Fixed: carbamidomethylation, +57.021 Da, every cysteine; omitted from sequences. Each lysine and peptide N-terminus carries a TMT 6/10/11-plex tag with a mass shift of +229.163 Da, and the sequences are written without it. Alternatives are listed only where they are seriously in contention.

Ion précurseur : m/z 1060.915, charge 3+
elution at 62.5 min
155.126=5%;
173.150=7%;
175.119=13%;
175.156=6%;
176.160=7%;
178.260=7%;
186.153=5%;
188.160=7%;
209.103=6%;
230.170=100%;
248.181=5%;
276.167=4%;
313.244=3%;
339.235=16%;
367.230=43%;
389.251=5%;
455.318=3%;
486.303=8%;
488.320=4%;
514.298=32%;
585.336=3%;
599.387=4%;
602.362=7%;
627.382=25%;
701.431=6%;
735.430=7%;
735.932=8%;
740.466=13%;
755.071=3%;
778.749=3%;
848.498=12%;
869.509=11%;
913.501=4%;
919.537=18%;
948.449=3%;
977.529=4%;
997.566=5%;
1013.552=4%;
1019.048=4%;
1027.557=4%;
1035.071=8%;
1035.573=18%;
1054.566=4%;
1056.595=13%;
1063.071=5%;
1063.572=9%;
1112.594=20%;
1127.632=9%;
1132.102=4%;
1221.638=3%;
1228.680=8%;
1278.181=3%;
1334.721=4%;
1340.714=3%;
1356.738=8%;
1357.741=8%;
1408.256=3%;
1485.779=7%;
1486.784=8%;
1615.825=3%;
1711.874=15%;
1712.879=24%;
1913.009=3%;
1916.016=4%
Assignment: HFLLEQDKPEEQTAHAFVNVLTR (confidence 99%)
Mods: only the fixed ones
Elemental formula: C138[13C]8H228N36[15N]2O41
Calculated mass: 3179.7133 Da
Explained intensity: 83%
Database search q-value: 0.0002
Measured neutral mass: 3179.723 Da
Order taken from the database: P9-E10
Identified fragments: {"175.119": "y1", "209.103": "internal AH", "230.170": "whole tag", "276.167": "y2", "339.235": "a1", "367.230": "b1", "389.251": "y3", "455.318": "internal KP", "486.303": "a2", "488.320": "y4", "514.298": "b2", "585.336": "y5-NH3", "599.387": "a3", "602.362": "y5", "627.382": "b3", "701.431": "y6", "735.430": "b8^2", "735.932": "b8^2 M+1", "740.466": "b4", "848.498": "y7", "869.509": "b5", "919.537": "y8", "997.566": "b6", "1019.048": "b13-NH3^2", "1027.557": "b13^2", "1035.071": "y16^2", "1035.573": "y16^2 M+1", "1054.566": "b14-NH3^2", "1056.595": "y9", "1063.071": "b14^2", "1063.572": "b14^2 M+1", "1112.594": "b7", "1127.632": "y10", "1228.680": "y11", "1356.738": "y12", "1357.741": "y12 M+1", "1485.779": "y13", "1486.784": "y13 M+1", "1711.874": "y15", "1712.879": "y15 M+1"}

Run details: Sample origin: Cricetulus griseus. Experimental condition: tmt channels: CHO-K1-IgG cells, CHL-YN-IgG cells, lung tissue (triplicates); fraction: 12. Proteolysis was carried out with trypsin. Precursors were fragmented using HCD; instrument: Orbitrap Fusion Lumos.